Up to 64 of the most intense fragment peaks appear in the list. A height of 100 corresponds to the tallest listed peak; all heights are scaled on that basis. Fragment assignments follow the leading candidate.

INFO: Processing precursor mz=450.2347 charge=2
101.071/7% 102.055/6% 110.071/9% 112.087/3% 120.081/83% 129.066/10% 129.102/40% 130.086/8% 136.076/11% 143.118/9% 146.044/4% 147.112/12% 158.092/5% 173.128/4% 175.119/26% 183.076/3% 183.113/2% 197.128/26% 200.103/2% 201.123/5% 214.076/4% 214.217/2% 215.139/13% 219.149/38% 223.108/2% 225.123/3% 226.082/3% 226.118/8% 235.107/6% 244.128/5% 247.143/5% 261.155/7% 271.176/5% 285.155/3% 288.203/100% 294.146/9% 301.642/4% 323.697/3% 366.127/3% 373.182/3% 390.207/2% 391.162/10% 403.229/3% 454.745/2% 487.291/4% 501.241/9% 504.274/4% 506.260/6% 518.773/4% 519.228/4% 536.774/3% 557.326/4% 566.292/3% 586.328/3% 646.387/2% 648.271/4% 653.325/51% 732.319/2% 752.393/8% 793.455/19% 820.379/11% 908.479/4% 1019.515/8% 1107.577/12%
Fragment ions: 175.119 y1, 288.203 y2, 403.229 y3, 566.292 y4, 653.325 y5, 752.393 y6, 247.143 b2, 158.092 y1-NH3, 271.176 y2-NH3, 219.149 a2, 366.127 SYD internal, 112.087 Imm-R-NH3, 120.081 Imm-F, 136.076 Imm-Y
Likeliest peptide: FVSYDIR (very high, 99%)
Mass error: -0.0 ppm; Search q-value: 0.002; Neutral mass: 898.455 Da; Stretches of unproven order: none

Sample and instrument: Taxon: Xenopus laevis. Experimental condition: material: calvaria bone (frontoparietal); time: stage NF60 (metamorphic tadpole). Proteins were subjected to digestion with trypsin. The experiment used Q Exactive HF-X as its mass spectrometer. Processing: isotope clusters collapsed and converted to charge 1; other peaks left as measured.